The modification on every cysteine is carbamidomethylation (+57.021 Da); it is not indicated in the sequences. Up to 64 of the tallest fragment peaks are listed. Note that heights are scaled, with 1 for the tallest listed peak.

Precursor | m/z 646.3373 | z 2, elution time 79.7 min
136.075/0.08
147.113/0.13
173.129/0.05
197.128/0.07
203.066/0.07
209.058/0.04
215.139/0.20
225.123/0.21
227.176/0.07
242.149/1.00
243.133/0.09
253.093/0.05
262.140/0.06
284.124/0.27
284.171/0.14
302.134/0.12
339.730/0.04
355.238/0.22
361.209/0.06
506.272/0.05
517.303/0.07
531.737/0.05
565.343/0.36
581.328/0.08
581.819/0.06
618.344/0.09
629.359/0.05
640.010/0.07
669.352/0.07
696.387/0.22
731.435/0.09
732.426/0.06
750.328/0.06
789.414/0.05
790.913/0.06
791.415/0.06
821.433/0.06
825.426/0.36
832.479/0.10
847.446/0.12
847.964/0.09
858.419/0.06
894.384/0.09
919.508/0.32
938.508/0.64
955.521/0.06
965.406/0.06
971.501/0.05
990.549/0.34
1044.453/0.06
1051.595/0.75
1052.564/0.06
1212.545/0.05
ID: DSVASTITGVVDK
Conf.: almost certain, 99%
Chemical formula: C54H94N14O22 | Intensity explained: 22% | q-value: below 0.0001 | Protein: Perilipin (Plin2, G3IKA3) | Protein positions: 128-140 | Neutral mass: 1290.660 Da | Order taken from the database: D1-S2, G9-V10
Annotation:
147.11,y1
262.14,y2
361.21,y3
517.30,y5
618.34,y6
731.44,y7
832.48,y8
919.51,y9
990.55,y10
203.07,b2
302.13,b3
284.12,b3-H2O
Probably co-isolated: LQILEMPLAHK [z=2] - b2 242.15, y2 284.17, y5 565.34, y6 696.39, y7 825.43, y9 1051.60

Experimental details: This sample is of Cricetulus griseus origin. Sample details: strain: CHO-K1 (monoclonal antibody producing); material: cells; medium: SFM-II; treatment: 37 °C (no shift). The peptides result from digestion with trypsin. The peptide ions were fragmented by HCD; the mass spectrometer was Orbitrap Eclipse.